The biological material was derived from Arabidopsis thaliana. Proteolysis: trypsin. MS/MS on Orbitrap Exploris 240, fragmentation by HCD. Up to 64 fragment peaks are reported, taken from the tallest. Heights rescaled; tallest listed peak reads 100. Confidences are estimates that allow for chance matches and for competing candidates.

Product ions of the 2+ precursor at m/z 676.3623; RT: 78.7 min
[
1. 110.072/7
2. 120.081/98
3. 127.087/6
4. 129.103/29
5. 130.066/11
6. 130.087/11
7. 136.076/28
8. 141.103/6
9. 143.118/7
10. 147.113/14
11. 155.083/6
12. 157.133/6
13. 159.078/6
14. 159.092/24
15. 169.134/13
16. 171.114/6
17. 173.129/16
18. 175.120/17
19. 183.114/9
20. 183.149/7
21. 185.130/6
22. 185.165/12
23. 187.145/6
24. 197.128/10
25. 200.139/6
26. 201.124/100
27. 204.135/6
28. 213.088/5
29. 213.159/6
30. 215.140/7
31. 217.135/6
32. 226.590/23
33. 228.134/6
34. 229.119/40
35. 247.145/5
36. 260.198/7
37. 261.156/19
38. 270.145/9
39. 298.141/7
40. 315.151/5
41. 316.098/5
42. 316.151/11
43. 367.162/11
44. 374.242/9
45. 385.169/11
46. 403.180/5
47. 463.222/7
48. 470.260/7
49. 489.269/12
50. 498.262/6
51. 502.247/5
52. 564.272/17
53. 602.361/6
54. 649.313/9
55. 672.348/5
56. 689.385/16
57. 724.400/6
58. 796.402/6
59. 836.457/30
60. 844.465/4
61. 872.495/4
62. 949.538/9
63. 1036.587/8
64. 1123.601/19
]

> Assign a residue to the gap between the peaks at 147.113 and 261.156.
That is a gap of 114.043, so it matches asparagine (N) (residue mass 114.043).

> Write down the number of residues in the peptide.
A total of 12 residues.

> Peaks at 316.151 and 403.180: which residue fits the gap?
The peaks are 87.029 apart, matching serine (S) with residue mass 87.032.

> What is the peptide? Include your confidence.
{"DLSSLFSIDLNK": "99%"}

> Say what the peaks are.
y1: 147.113
y2: 261.156
y3: 374.242
y4: 489.269
y6: 689.385
y7: 836.457
y8: 949.538
y10: 1123.601
b2: 229.119
b3: 316.151
b4: 403.180
y1-H2O: 129.103
y1-NH3: 130.087
b3-H2O: 298.141
b4-H2O: 385.169
b5-H2O: 498.262
a2: 201.124
internal LN-CO: 200.139
internal LN: 228.134
internal FSID: 463.222
Imm-F: 120.081

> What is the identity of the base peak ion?
m/z 201.124 corresponds to a2, i.e. the first 2 residues (DL), charge 1+, minus CO.